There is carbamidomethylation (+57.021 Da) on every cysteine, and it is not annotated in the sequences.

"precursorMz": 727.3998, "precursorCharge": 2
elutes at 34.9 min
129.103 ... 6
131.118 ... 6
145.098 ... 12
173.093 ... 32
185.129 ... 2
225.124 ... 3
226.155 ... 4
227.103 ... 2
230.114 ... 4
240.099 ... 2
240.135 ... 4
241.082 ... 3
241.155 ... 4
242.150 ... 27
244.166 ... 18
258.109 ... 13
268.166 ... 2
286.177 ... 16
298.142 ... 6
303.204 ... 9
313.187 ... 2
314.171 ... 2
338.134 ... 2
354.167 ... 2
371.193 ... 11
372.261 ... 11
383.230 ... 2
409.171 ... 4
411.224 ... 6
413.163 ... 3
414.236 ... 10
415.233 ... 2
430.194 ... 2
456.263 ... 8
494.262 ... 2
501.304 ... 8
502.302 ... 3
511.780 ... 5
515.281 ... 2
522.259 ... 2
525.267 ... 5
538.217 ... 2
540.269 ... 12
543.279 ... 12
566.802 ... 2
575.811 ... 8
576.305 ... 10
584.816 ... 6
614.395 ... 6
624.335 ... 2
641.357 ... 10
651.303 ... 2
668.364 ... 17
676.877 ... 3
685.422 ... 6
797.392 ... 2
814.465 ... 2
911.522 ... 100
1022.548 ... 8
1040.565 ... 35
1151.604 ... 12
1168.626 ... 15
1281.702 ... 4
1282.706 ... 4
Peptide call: TALQQ(deam)PEAIEKPK, probability 99%
PTMs: deamidation on Q5 | Precursor mass error: +1.8 ppm | Matched intensity: 89% | Cleavages seen: 11 of 12 | Protein's organism: Homo sapiens | Stretches of unproven order: P12-K13
Annotation: 129.103 = y1-H2O, 145.098 = a2, 173.093 = b2, 185.129 = int. AL, 226.155 = y2-H2O, 227.103 = int. Q(deam)P, 230.114 = int. QQ(deam)-CO, 242.150 = int. LQ, 244.166 = y2, 258.109 = int. QQ(deam), 268.166 = b3-H2O, 286.177 = b3, 298.142 = int. PEA, 313.187 = int. ALQ, 314.171 = int. EAI, 371.193 = int. LQQ(deam), 372.261 = y3, 411.224 = int. PEAI, 414.236 = b4, 456.263 = y8^2, 501.304 = y4, 511.780 = y9-H2O^2, 515.281 = a5, 525.267 = b5-H2O, 540.269 = int. PEAIE, 543.279 = b5, 575.811 = y10-H2O^2, 576.305 = y10-NH3^2, 584.816 = y10^2, 614.395 = y5, 641.357 = y11^2, 668.364 = y12-NH3^2, 676.877 = y12^2, 685.422 = y6, 814.465 = y7, 911.522 = y8, 1022.548 = y9-H2O, 1040.565 = y9, 1151.604 = y10-NH3, 1168.626 = y10, 1281.702 = y11, 1282.706 = y11 isotope

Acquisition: Organism of origin: Homo sapiens. Digestion: trypsin. Tandem mass spectra were obtained by HCD.